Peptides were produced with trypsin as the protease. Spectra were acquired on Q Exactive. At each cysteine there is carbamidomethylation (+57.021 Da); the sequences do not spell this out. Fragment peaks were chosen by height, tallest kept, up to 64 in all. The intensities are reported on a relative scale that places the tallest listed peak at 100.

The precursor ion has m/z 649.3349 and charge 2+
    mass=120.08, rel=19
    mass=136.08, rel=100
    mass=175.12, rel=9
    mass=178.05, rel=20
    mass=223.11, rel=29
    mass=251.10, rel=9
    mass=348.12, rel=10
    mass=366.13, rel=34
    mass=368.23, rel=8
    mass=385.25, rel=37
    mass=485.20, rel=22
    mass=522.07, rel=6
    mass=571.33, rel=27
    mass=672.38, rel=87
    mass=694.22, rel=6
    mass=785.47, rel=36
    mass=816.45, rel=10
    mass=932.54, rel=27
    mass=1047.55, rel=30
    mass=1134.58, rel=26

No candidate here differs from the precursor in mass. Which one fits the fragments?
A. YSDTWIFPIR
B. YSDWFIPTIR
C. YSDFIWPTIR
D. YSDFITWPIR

Option D. A count of matched b and y ions gives 7 for A, 6 for B, 8 for C and 10 for D.

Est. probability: 99%
Peak identities: 175.12 = y1, 385.25 = y3, 571.33 = y4, 672.38 = y5, 785.47 = y6, 932.54 = y7, 1047.55 = y8, 1134.58 = y9, 251.10 = b2, 366.13 = b3, 368.23 = y3-NH3, 348.12 = b3-H2O, 223.11 = a2, 120.08 = imm F, 136.08 = imm Y